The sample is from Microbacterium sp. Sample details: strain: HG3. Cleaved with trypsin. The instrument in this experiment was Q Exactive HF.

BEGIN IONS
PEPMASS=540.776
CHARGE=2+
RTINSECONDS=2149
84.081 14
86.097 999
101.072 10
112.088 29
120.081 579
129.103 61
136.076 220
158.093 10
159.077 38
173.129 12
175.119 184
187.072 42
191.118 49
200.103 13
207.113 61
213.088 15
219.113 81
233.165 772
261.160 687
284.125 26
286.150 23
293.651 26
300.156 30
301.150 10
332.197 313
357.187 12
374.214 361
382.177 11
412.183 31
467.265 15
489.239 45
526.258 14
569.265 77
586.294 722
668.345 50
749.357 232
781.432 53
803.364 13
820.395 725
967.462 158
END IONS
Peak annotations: y1 = 175.119; y3 = 374.214; y4 = 489.239; y5 = 586.294; y5²⁺ = 293.651; y6 = 749.357; y7 = 820.395; y8 = 967.462; b2 = 261.160; b3 = 332.197; y1-NH3 = 158.093; y2-NH3 = 286.150; y3-NH3 = 357.187; y5-NH3 = 569.265; y7-NH3 = 803.364; a2 = 233.165; internal DA-CO = 159.077; internal DA = 187.072; internal FA-CO = 191.118; internal AQ = 200.103; internal PD = 213.088; internal FA = 219.113; internal PDA = 284.125; internal FAY = 382.177; internal PDAQ = 412.183; imm L/I = 86.097; imm Q = 101.072; imm R-NH3 = 112.088; imm F = 120.081; imm Y = 136.076
Sequence: IFAYPDAQR
Probability: 0.99
PTMs: none
Formula: C50H73N13O14
Bonds covered: 7 of 8
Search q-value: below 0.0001
Precursor neutral mass: 1079.537 Da
Stretches of unproven order: A7-Q8